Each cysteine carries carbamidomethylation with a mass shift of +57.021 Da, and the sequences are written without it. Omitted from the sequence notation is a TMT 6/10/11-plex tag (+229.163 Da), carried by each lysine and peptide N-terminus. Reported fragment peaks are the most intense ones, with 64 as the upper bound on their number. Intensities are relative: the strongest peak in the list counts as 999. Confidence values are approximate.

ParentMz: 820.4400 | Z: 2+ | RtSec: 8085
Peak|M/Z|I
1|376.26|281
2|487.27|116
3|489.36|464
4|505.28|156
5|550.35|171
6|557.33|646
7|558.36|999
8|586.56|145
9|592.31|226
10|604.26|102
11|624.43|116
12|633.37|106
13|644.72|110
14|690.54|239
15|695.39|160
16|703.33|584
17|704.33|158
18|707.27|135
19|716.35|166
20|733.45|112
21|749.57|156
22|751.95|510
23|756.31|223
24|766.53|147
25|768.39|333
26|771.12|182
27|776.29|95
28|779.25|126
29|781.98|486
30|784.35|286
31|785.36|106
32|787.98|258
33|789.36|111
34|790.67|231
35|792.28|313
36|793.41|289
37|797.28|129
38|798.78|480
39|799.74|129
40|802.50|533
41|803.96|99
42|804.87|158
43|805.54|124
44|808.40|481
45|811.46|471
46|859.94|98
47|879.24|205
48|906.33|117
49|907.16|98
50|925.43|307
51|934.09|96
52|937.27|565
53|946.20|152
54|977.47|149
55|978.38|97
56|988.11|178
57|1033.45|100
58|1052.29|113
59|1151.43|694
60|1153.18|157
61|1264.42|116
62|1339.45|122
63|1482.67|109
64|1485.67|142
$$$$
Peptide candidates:
1. AWTDGFEDIK: very strong
Mods: only the fixed ones | Formula: C70[13C]8H116N14[15N]2O22 | Calculated monoisotopic mass: 1638.8659 Da | Cleavages seen: 6 of 9 | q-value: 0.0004 | Protein: Espin-like protein (ESPNL, Q6ZVH7) | Species: Homo sapiens | Order not fixed by the main ion series: A1-W2, T3-D4, G5-F6
Fragment matches:
376.26,y1
487.27,b2
489.36,y2
604.26,y3
703.33,b4
704.33,b4 iso1
716.35,y4-NH3
733.45,y4
811.46,p-H2O++
1151.43,b8

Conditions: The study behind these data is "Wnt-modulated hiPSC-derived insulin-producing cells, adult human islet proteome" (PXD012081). The sample material stems from Homo sapiens. Proteolysis was carried out with trypsin. Spectra were recorded on Orbitrap Fusion using CID fragmentation. MS2 resolution: low (0.5 m/z tolerance).